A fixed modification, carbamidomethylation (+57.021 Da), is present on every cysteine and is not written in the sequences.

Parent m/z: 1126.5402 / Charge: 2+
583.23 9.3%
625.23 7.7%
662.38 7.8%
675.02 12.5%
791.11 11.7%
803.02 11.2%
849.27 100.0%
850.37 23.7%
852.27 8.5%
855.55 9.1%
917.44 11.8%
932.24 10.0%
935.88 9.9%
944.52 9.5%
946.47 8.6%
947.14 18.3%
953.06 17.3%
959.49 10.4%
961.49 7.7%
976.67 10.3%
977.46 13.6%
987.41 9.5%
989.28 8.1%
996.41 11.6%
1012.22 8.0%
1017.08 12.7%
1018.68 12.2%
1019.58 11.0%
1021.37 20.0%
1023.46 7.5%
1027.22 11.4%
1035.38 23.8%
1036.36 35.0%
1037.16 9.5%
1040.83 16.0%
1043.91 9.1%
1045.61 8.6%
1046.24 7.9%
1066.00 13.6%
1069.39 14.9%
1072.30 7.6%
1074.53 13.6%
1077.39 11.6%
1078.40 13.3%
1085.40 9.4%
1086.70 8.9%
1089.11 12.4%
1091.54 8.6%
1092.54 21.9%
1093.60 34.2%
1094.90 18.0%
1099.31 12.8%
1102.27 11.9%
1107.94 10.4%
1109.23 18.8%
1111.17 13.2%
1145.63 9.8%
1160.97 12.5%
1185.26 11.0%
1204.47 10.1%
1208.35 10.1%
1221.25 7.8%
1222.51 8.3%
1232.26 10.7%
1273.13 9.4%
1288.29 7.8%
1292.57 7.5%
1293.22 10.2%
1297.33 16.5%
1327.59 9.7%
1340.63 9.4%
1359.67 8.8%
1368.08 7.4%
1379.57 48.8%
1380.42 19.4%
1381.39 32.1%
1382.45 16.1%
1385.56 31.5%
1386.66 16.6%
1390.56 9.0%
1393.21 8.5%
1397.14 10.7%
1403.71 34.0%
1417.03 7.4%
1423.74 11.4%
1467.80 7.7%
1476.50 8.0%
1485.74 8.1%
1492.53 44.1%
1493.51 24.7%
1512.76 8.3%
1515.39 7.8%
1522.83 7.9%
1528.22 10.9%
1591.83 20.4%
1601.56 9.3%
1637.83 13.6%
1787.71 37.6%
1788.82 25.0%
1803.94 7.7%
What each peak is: 849.27 -> y9, 1035.38 -> y10, 1092.54 -> y11, 1292.57 -> y13, 1379.57 -> y14, 1492.53 -> y15, 1591.83 -> y16, 1787.71 -> y18, 1403.71 -> b13, 855.55 -> b8-H2O, 1385.56 -> b13-H2O, 850.37 -> y9 isotope, 1380.42 -> y14 isotope, 1386.66 -> b13-H2O isotope, 1493.51 -> y15 isotope, 1788.82 -> y18 isotope
First choice: YSTLPVVISEAGWPSGGDSSDK - 0.90
Modifications: none; Chemical formula: C99H150N24O36; Monoisotopic mass: 2251.0645 Da; Error: +0.6 ppm; Share of listed intensity explained: 33%; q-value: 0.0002; Species: Ceratopteris richardii; Measured neutral mass: 2251.066 Da

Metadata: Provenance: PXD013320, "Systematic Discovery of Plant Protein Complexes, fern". Sample from Ceratopteris richardii. The protease here was trypsin. Data acquired on Orbitrap Fusion. The fragment scans are low resolution (about ±0.5 m/z).